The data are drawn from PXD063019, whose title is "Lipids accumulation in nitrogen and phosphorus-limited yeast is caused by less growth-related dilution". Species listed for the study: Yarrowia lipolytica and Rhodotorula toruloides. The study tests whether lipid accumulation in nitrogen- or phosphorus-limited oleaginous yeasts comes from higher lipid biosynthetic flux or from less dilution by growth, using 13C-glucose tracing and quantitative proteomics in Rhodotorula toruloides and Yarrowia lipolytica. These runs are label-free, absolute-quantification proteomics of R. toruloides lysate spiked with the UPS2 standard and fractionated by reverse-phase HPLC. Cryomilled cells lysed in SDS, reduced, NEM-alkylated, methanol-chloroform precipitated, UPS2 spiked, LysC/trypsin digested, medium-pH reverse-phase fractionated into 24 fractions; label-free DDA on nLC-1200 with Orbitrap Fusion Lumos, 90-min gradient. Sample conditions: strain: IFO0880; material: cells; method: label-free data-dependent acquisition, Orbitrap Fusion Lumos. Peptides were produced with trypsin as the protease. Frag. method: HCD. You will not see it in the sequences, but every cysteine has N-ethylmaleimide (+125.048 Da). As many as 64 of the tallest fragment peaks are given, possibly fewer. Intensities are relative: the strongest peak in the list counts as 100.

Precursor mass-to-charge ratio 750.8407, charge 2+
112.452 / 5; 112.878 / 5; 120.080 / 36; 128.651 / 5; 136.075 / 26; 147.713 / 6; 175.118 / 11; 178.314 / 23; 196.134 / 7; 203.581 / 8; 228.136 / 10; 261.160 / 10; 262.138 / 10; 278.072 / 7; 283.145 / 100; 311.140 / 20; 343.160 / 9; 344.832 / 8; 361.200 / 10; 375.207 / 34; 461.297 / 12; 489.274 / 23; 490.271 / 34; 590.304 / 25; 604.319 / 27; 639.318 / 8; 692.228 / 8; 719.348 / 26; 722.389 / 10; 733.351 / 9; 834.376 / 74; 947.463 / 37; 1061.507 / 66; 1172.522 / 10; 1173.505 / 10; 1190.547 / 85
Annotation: 175.118 = y1, 361.200 = y2, 590.304 = y4, 719.348 = y5, 834.376 = y6, 947.463 = y7, 1061.507 = y8, 1190.547 = y9, 311.140 = b2, 283.145 = a2, 228.136 = int. NL, 343.160 = int. NLD, 120.080 = imm. F, 136.075 = imm. Y
Assignment: FYENLDETQWR (confidence 0.99)
Modifications: none
Calculated mass: 1499.6681 Da
Precursor error: -0.8 ppm
Share of listed intensity explained: 66%
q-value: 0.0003
Neutral mass: 1499.667 Da
Stretches of unproven order: F1-Y2, T8-Q9